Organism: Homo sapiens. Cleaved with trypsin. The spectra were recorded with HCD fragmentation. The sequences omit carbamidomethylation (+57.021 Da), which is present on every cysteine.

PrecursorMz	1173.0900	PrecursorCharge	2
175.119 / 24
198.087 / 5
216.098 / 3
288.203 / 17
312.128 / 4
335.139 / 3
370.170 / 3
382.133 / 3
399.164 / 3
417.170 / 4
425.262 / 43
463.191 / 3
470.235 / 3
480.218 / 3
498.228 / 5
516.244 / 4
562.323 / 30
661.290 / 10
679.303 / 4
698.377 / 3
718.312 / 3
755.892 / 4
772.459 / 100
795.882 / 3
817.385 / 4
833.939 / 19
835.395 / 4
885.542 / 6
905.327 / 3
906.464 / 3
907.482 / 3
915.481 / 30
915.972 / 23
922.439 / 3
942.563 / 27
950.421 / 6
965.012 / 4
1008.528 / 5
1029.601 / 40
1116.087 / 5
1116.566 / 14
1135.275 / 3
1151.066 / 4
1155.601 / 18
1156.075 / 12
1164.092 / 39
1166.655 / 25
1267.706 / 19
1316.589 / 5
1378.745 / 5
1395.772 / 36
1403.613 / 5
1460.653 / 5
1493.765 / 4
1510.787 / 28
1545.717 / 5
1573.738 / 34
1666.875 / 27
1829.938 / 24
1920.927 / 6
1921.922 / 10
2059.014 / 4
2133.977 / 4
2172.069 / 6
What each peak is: y6 772.459, y3 425.262, y9 1029.601, precursor-18^2+ 1164.092, y12 1395.772, b16 1573.738, y16^2+ 915.481, y4 562.323, y13 1510.787, y8 942.563, y15 1666.875, y10 1166.655, y1 175.119, y16 1829.938, y11 1267.706, y15^2+ 833.939, y2 288.203, b7-18 661.290, b19 iso1 1921.922, b19 1920.927, b10 950.421, y7 885.542, SQ-18 internal 198.087, b13 1316.589, b14 1403.613, y20^2+ 1116.087, b15 1460.653, b6-18 498.228, y18^2+ 1008.528, y12-17 1378.745, y13-17 1493.765, b5 417.170, y17^2+ 965.012, b7 679.303, b6 516.244, b9-18 817.385, y13^2+ 755.892, b4-18 312.128, b9 835.395, y12^2+ 698.377, b5-18 399.164, SQ internal 216.098, b8-18 718.312, y16-18^2+ 906.464
Possible identities:
- GGSQSVYGVDQTHSGLPLHHIR, probability 99%
PTMs: none | Formula: C101H157N33O32 | Calculated monoisotopic mass: 2344.1672 Da | Error: -0.8 ppm | Bonds covered: 17 of 21 | Precursor neutral mass: 2344.165 Da | Stretches of unproven order: S3-Q4, G8-V9, P17-L18